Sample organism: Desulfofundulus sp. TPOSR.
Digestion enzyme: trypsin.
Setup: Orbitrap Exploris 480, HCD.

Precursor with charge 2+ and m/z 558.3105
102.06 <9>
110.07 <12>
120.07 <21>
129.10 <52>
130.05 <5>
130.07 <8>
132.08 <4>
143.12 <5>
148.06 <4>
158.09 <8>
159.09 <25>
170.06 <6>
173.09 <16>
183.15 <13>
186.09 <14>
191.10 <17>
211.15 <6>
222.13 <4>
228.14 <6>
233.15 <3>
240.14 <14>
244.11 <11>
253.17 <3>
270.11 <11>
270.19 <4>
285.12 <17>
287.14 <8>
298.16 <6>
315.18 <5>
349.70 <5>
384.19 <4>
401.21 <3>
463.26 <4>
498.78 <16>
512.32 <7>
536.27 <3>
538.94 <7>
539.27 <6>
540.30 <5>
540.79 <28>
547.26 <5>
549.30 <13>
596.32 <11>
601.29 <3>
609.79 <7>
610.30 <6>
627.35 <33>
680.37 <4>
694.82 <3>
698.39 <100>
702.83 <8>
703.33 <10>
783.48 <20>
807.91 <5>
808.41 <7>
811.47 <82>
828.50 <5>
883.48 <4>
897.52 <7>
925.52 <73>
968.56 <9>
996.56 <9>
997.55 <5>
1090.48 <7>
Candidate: LRIEDALNAT, 99%
Molecular formula: C47H82N14O17
Calculated monoisotopic mass: 1114.5982 Da
Matched intensity: 58%
Bonds covered: 7 of 9
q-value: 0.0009
Precursor neutral mass: 1114.606 Da
Cleavage: one end was not made by the enzyme
Residues the ladder does not order: L1-R2, I3-E4
Peak assignments: 102.06: y1-H2O | 120.07: y1 | 158.09: internal NA-CO | 173.09: y2-H2O | 186.09: internal NA | 191.10: y2 | 228.14: internal LN | 253.17: b2-NH3 | 270.19: b2 | 287.14: y3-H2O | 349.70: b6^2 | 401.21: y4-NH3 | 463.26: b8^2 | 498.78: b9^2 | 512.32: b4 | 549.30: p-H2O^2 | 627.35: b5 | 698.39: b6 | 783.48: a7 | 811.47: b7 | 897.52: a8 | 925.52: b8 | 968.56: a9 | 996.56: b9